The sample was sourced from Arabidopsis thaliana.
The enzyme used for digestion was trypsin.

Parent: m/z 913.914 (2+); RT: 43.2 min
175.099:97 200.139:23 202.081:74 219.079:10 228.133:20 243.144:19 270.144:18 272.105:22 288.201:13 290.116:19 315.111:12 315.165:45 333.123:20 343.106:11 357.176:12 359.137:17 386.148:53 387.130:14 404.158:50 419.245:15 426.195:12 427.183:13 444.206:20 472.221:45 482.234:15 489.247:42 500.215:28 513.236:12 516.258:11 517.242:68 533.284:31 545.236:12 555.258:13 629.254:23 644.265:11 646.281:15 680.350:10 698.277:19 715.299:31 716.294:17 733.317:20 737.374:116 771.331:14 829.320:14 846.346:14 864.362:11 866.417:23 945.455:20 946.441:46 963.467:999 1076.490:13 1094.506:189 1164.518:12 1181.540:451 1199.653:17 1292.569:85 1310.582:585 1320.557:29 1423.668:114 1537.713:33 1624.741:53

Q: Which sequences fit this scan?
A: AMSNIESMPEGFNMLR - 0.99

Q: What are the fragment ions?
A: 200.14 (NI-CO internal); 202.08 (SN internal); 219.08 (MS internal); 228.13 (NI internal); 272.11 (b3-H2O); 288.20 (y2); 290.12 (b3); 315.11 (MSN-H2O internal); 315.17 (SNI internal); 333.12 (MSN internal); 357.18 (NIE internal); 386.15 (b4-H2O); 387.13 (b4-NH3); 404.16 (b4); 419.25 (y3); 444.21 (SNIE internal); 482.23 (y8++); 489.25 (a5); 500.22 (b5-NH3); 516.26 (y4-NH3); 517.24 (b5); 533.28 (y4); 545.24 (PEGFN internal); 629.25 (b6-NH3); 646.28 (b6); 680.35 (y5); 715.30 (b7-H2O); 716.29 (b7-NH3); 733.32 (b7); 737.37 (y6); 846.35 (b8-H2O); 864.36 (b8); 866.42 (y7); 945.46 (y8-H2O); 946.44 (y8-NH3); 963.47 (y8); 1076.49 (y9-H2O); 1094.51 (y9); 1164.52 (y10-NH3); 1181.54 (y10); 1292.57 (y11-H2O); 1310.58 (y11); 1423.67 (y12); 1537.71 (y13); 1624.74 (y14)